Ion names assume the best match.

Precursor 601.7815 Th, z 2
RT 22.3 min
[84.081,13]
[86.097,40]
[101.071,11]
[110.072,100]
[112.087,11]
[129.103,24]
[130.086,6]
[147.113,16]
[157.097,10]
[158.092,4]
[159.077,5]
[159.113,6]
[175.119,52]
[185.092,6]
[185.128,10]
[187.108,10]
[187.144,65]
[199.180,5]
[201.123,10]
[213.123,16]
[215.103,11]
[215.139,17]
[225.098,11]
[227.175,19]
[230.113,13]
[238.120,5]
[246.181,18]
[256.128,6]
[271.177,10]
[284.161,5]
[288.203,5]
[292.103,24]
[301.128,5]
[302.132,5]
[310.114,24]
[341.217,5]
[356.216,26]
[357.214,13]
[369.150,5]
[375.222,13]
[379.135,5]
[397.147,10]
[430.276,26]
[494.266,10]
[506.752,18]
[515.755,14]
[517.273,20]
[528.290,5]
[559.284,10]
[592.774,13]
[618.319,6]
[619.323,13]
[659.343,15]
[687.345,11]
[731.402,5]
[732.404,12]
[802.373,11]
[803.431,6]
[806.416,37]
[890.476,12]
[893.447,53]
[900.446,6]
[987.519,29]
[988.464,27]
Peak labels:
immonium H: 110.072
y8: 893.447
y1: 175.119
immonium L/I: 86.097
y7: 806.416
y4: 430.276
b3-H2O: 292.103
b3: 310.114
y9-H2O^2: 506.752
y6: 659.343
y9^2: 515.755
prec-H2O^2: 592.774
int(HS): 225.098
immonium R-NH3: 112.087
y2-NH3: 271.177
int(AL): 185.128
b4: 397.147
a4: 369.150
y2: 288.203
b4-H2O: 379.135
y1-NH3: 158.092
Potential peptides:
* GDHSFNDAALR	99%
Monoisotopic mass: 1201.5476 Da
Error: +0.7 ppm
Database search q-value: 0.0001
Protein match: Lipoprotein, BMP family (MXAN_5711, Q1D0H4)
Organism: Myxococcus xanthus
Measured neutral mass: 1201.548 Da

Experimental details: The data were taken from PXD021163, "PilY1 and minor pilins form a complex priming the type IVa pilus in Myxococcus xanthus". The sample was taken from Myxococcus xanthus DK 1622. Conditions of this sample: strain: DK1622 derivative. The sample was digested using trypsin. Measurements were performed with Q Exactive as the instrument.